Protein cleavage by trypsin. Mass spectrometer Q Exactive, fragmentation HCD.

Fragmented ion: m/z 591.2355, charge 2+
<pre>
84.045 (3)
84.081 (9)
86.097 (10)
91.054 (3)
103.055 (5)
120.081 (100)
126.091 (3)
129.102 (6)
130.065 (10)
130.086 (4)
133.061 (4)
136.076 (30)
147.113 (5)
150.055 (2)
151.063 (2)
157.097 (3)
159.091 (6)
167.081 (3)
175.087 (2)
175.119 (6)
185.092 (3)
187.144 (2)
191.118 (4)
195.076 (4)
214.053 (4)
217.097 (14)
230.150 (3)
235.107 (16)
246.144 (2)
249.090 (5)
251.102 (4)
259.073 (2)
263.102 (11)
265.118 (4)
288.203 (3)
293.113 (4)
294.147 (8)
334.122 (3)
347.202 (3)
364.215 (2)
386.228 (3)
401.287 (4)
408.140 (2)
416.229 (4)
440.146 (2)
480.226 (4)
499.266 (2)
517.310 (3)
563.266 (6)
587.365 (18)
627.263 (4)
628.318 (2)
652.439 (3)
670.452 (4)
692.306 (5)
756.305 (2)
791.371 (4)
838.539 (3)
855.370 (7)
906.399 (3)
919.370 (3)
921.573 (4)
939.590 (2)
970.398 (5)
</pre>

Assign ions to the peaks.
[(147.113, "y1 +K"), (294.147, "y2 +M[Oxidation]"), (480.226, "y3 +W"), (627.263, "y4 +M[Oxidation]"), (756.305, "y5 +E"), (919.370, "y6 +Y"), (263.102, "b2 +FD"), (129.102, "y1-H2O"), (130.086, "y1-NH3"), (230.150, "y2-CH4SO"), (416.229, "y3-CH4SO"), (563.266, "y4-CH4SO"), (692.306, "y5-CH4SO"), (855.370, "y6-CH4SO"), (970.398, "y7-CH4SO"), (235.107, "a2"), (265.118, "int(YE-CO)"), (293.113, "int(YE)"), (334.122, "int(M[Oxidation]W)"), (408.140, "int(DYE)"), (440.146, "int(YEM[Oxidation])"), (84.045, "immonium E-H2O"), (84.081, "immonium K-NH3"), (120.081, "immonium F"), (136.076, "immonium Y"), (159.091, "immonium W")]

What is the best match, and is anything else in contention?
1. FDYEM[Oxidation]WM[Oxidation]K (confidence 99%)

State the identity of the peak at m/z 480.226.
m/z 480.226 is due to y3, that is, the last 3 residues (WMK), charge 1+.

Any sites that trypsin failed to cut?
Zero.